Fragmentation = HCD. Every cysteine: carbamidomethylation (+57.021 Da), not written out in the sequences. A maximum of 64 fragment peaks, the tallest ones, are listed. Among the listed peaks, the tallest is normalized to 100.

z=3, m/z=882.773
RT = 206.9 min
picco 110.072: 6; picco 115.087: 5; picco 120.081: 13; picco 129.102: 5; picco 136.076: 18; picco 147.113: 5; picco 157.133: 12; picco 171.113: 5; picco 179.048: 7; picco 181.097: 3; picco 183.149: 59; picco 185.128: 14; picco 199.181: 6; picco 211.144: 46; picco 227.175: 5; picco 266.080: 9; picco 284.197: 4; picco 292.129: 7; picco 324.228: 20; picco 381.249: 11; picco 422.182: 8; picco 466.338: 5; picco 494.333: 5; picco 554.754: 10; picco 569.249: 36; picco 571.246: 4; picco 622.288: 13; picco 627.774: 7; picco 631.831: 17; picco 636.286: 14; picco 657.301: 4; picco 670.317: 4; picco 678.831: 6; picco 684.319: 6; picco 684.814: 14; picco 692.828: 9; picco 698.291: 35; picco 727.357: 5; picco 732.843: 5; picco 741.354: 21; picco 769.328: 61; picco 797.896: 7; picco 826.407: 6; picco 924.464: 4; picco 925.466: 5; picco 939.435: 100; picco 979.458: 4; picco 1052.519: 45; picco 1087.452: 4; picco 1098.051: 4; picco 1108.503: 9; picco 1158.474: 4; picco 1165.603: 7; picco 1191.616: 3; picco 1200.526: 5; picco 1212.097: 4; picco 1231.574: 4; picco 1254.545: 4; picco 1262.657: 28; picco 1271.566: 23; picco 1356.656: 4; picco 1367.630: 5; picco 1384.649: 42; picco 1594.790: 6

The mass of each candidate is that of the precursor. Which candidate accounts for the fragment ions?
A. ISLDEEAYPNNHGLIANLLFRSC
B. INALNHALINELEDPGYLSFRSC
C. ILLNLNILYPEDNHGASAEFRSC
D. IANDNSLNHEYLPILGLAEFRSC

Option: D; peptide: IANDNSLNHEYLPILGLAEFRSC. Counting the matched b and y ions gives 4 for A, 4 for B, 7 for C and 22 for D.

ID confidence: almost certain
Peak assignments: imm H 110.07, imm F 120.08, imm Y 136.08, a2+ 157.13, internal-LG 171.11, y1+ 179.05, internal-LP-CO 183.15, b2+ 185.13, internal-IL-CO 199.18, internal-LP 211.14, internal-IL 227.18, y2+ 266.08, internal-ILG 284.20, internal-LPI 324.23, internal-PILG 381.25, y3+ 422.18, internal-PILGL 494.33, b10++ 554.75, y4+ 569.25, b11-NH3++ 627.77, y11++ 631.83, b11++ 636.29, b12-NH3++ 684.32, b12++ 692.83, y5+ 698.29, b13-NH3++ 732.84, b13++ 741.35, y6+ 769.33, b14++ 797.90, y8+ 939.44, b9+ 979.46, y9+ 1052.52, b10+ 1108.50, y10+ 1165.60, b11-NH3+ 1254.55, y11+ 1262.66, b11+ 1271.57, a12+ 1356.66, b12-NH3+ 1367.63, b12+ 1384.65, b14+ 1594.79